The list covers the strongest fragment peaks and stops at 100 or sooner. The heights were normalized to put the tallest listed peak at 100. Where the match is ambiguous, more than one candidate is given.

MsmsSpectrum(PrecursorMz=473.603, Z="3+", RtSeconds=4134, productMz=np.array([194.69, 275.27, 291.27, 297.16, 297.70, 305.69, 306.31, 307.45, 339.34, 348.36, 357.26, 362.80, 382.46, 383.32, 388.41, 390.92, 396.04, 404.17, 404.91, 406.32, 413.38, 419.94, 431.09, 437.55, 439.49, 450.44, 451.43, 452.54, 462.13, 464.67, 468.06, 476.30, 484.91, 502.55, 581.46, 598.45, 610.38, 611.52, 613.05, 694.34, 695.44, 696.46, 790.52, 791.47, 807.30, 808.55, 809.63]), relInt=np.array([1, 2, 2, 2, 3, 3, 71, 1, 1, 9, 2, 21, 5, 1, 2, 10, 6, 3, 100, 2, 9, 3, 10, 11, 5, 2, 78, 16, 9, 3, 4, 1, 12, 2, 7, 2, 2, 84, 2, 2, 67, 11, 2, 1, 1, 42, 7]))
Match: [TMTpro]-ADFGLC[Carbamidomethyl]K[TMTpro] [0.99]
PTMs: a TMTpro tag on the N-terminus, carbamidomethylation on C6 and a TMTpro tag on K7
Calculated mass: 1417.7885 Da
Bonds covered: 3 of 6
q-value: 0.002
Precursor neutral mass: 1417.787 Da
Residues the ladder does not order: A1-G4
Identified fragments: y2^2 (306.31) | a1 or b4^2 (348.36) | y3^2 (362.80) | b5-H2O^2 (396.04) | b5^2 (404.91) | y1 (451.43) | y1 13C (452.54) | b6^2 (484.91) | a3 (610.38) | y2 (611.52) | b4 (695.44) | b4 13C (696.46) | b5-H2O (790.52) | b5-H2O 13C (791.47) | b5 (808.55) | b5 13C (809.63)

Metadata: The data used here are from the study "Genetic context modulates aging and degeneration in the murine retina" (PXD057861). Origin (species): Mus musculus. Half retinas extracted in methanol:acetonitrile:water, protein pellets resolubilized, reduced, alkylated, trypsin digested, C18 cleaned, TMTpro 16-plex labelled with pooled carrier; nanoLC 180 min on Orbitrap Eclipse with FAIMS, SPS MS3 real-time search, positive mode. Recorded for this sample: material: retina; mixed conditions: nine mouse strains at 4, 12 and 18 months, both sexes, plus pooled carrier channel. The digesting enzyme was trypsin. Instrument: Orbitrap Eclipse (fragmentation by CID). Fragments were measured at unit resolution, so match them within 0.5 m/z.